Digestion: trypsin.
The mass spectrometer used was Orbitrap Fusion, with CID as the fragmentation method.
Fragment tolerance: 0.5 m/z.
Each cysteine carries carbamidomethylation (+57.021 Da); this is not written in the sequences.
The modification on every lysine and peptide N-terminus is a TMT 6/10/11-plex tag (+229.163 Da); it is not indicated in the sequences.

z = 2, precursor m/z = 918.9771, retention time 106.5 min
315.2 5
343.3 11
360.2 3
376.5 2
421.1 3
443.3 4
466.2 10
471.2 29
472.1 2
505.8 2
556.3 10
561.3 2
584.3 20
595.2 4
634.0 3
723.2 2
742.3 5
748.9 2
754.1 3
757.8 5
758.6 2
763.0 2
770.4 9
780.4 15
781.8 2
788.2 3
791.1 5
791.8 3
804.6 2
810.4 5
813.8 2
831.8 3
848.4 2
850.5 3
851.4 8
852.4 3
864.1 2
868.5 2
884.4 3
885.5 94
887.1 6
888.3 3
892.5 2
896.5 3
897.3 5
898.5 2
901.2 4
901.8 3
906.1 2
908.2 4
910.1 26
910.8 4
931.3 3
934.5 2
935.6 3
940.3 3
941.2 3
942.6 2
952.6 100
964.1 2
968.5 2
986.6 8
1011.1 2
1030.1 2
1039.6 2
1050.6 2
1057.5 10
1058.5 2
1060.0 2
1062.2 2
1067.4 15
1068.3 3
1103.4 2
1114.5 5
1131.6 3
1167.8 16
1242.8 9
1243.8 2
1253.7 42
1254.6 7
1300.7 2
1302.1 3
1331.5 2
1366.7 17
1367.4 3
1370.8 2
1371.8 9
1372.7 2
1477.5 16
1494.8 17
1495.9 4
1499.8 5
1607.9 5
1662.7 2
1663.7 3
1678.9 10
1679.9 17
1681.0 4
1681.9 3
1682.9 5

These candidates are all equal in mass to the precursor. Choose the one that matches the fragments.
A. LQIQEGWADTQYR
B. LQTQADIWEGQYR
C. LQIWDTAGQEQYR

Chosen: C (LQIWDTAGQEQYR). Matching b and y ions: 11 for A, 8 for B and 22 for C.

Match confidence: 99%
Peak identities: 315.2 = a1, 343.3 = b1, 443.3 = a2, 466.2 = y3, 471.2 = b2, 472.1 = b2 13C, 556.3 = a3, 584.3 = b3, 595.2 = y4, 770.4 = b4, 780.4 = y6, 851.4 = y7, 852.4 = y7 13C, 868.5 = b5-NH3, 885.5 = b5, 910.1 = precursor-H2O++, 934.5 = y8-H2O, 952.6 = y8, 986.6 = b6, 1039.6 = b7-H2O, 1057.5 = b7, 1058.5 = b7 13C, 1067.4 = y9, 1068.3 = y9 13C, 1114.5 = b8, 1242.8 = b9, 1243.8 = b9 13C, 1253.7 = y10, 1254.6 = y10 13C, 1366.7 = y11, 1371.8 = b10, 1372.7 = b10 13C, 1494.8 = y12, 1495.9 = y12 13C, 1499.8 = b11, 1662.7 = b12, 1663.7 = b12 13C